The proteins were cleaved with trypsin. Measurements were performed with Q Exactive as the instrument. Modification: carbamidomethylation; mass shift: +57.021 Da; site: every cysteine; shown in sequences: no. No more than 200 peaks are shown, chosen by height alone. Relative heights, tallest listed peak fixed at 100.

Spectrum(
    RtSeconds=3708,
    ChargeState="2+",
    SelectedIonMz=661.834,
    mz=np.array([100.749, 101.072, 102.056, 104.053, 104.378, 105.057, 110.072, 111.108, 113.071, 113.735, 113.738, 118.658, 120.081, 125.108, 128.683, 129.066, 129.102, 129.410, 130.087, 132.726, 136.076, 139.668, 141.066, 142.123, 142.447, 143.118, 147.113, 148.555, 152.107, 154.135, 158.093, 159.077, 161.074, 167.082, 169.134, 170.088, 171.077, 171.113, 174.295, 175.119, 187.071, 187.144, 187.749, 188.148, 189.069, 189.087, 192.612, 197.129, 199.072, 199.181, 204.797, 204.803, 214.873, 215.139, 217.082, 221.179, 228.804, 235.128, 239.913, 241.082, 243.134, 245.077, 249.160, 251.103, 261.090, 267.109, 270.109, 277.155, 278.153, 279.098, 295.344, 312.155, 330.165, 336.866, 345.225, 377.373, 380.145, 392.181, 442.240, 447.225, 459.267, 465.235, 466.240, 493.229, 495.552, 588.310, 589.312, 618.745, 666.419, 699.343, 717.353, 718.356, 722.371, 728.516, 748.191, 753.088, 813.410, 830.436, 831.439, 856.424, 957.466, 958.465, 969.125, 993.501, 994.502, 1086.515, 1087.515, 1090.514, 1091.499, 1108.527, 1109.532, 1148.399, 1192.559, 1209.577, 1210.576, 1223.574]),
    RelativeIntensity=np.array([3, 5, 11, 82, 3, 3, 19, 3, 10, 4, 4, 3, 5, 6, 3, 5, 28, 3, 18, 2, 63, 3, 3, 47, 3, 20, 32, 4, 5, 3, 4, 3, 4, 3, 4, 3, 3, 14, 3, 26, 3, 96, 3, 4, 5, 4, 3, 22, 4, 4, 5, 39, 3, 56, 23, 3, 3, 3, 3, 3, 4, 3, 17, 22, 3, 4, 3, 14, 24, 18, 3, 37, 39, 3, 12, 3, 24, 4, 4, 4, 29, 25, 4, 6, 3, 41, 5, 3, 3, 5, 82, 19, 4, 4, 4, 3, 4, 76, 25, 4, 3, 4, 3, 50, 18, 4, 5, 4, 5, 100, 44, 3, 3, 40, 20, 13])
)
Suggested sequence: ITDYLEENGLR (very high)
Formula: C57H91N15O21; Theoretical neutral mass: 1321.6514 Da; Backbone bonds with an ion: 9 of 10; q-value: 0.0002; Order taken from the database: G9-L10
Peak annotations: {"102.056": "imm(E)", "136.076": "imm(Y)", "143.118": "GL-28 internal", "158.093": "y1-17", "171.113": "GL internal", "175.119": "y1", "187.144": "a2", "188.148": "a2 iso1", "189.087": "TD-28 internal", "197.129": "b2-18", "199.072": "TD-18 internal", "215.139": "b2", "217.082": "TD internal", "243.134": "LE internal", "249.160": "YL-28 internal", "251.103": "DY-28 internal", "277.155": "YL internal", "279.098": "DY internal", "312.155": "b3-18", "330.165": "b3", "345.225": "y3", "380.145": "TDY internal", "392.181": "DYL internal", "442.240": "y4-17", "459.267": "y4", "465.235": "a4", "466.240": "a4 iso1", "493.229": "b4", "588.310": "y5", "589.312": "y5 iso1", "699.343": "y6-18", "717.353": "y6", "718.356": "y6 iso1", "813.410": "y7-17", "830.436": "y7", "831.439": "y7 iso1", "993.501": "y8", "994.502": "y8 iso1", "1090.514": "y9-18", "1091.499": "y9-17", "1108.527": "y9", "1109.532": "y9 iso1", "1192.559": "y10-17", "1209.577": "y10", "1210.576": "y10 iso1"}